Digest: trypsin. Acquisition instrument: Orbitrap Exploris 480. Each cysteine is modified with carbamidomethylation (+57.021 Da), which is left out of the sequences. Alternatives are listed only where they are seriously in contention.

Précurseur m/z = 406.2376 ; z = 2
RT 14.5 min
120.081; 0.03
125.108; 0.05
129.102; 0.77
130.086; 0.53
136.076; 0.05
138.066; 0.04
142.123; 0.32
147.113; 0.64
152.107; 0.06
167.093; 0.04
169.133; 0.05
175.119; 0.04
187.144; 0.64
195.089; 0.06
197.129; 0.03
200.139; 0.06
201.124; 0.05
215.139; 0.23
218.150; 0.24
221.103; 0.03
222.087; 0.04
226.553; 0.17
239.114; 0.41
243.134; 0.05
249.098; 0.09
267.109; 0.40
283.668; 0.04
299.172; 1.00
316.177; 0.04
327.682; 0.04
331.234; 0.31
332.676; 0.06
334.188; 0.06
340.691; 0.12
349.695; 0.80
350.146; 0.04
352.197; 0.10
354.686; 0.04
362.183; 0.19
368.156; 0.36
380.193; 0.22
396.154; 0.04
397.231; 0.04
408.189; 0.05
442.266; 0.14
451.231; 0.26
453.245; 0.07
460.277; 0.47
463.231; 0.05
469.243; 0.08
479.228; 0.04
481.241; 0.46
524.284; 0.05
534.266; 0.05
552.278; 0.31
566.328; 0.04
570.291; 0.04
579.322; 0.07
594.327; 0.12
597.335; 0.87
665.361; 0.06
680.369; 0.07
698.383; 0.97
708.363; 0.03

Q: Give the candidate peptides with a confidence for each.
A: ITHELAK
Certainty: 99%

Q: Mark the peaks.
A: 299.172 y(5)++; 698.383 y(6); 597.335 y(5); 349.695 y(6)++; 129.102 y(1)-H2O; 147.113 y(1); 187.144 a(2); 130.086 y(1)-NH3; 460.277 y(4); 481.241 b(4); 239.114 internal-TH; 267.109 internal-HE; 368.156 internal-THE; 331.234 y(3); 451.231 internal-HELA; 218.150 y(2); 215.139 b(2); 380.193 internal-HEL; 362.183 internal-HEL-H2O; 442.266 y(4)-H2O; 340.691 y(6)-H2O++; 594.327 b(5); 352.197 b(3); 249.098 internal-HE-H2O; 453.245 a(4); 579.322 y(5)-H2O; 680.369 y(6)-H2O; 334.188 b(3)-H2O; 200.139 y(2)-H2O; 665.361 b(6); 463.231 b(4)-H2O; 243.134 internal-EL; 201.124 y(2)-NH3; 566.328 a(5); 397.231 parent-H2O++; 350.146 internal-THE-H2O; 221.103 internal-TH-H2O; 197.129 b(2)-H2O